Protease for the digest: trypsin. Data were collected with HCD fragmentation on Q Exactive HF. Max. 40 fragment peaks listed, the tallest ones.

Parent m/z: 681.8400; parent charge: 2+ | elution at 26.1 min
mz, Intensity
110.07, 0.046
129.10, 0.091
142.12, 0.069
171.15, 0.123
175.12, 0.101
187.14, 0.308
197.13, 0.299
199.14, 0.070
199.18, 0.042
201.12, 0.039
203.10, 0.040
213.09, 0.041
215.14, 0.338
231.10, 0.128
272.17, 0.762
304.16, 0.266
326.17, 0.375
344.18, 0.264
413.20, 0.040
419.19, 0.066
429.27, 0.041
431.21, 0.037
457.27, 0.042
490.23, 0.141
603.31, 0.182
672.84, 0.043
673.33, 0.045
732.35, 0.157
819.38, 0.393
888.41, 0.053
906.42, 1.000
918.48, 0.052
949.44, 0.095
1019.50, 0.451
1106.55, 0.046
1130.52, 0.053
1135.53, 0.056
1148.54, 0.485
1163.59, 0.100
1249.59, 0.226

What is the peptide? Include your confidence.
{"ITELSSELADER": "99%"}

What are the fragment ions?
175.12 y1
187.14 a2
197.13 b2-H2O
201.12 int. LS
203.10 int. TE-CO
213.09 int. TE-H2O
215.14 b2
231.10 int. TE
304.16 y2
326.17 b3-H2O
344.18 b3
419.19 y3
429.27 a4
431.21 int. TELS
457.27 b4
490.23 y4
603.31 y5
672.84 precursor-H2O++
673.33 precursor-NH3++
732.35 y6
819.38 y7
888.41 y8-H2O
906.42 y8
1019.50 y9
1148.54 y10
1249.59 y11

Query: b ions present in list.
b2, b3 and b4.

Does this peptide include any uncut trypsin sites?
Missed cleavages: none.